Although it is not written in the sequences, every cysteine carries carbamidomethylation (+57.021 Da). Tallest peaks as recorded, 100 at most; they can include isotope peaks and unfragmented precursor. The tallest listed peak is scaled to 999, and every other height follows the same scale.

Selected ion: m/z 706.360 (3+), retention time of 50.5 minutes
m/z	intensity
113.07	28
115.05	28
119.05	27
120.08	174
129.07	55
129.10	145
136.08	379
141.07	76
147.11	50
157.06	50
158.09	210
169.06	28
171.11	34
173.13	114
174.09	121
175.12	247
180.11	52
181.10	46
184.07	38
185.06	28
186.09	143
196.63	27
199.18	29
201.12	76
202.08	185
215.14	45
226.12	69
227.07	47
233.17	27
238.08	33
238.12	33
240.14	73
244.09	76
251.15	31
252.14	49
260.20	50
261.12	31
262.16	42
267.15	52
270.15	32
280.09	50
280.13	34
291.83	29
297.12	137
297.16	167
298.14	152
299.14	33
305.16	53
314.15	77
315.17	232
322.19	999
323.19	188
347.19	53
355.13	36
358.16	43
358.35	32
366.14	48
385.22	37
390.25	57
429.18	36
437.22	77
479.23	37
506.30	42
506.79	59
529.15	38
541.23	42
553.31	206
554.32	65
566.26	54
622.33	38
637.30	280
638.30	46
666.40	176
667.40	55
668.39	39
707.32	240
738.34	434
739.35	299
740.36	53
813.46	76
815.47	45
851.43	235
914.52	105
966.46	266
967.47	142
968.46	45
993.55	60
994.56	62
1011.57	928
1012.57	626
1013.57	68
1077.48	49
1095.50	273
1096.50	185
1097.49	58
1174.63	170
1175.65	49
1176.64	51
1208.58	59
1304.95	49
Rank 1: [Acetyl]-LDVLPKNSLEDLTAEDFR (90%)
Chemical formula: C93H149N23O33 | Share of listed intensity explained: 42% | Order not fixed by the main ion series: L1-S8
Peak assignments: 322.19 (y2) | 738.34 (y6) | 739.35 (y6 iso1) | 637.30 (y5) | 1095.50 (y9) | 966.46 (y8) | 175.12 (y1) | 851.43 (y7) | 315.17 (int. NSL) | 158.09 (y1-NH3) | 323.19 (y2 iso1) | 1096.50 (y9 iso1) | 120.08 (immonium F) | 297.16 (int. NSL-H2O) | 967.47 (y8 iso1) | 437.22 (y3) | 1208.58 (y10) | 566.26 (y4) | 305.16 (y2-NH3) | 740.36 (y6 iso2) | 1077.48 (y9-H2O) | 638.30 (y5 iso1) | 358.16 (int. LED)

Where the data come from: The analysed material came from Homo sapiens. Fragmentation = HCD.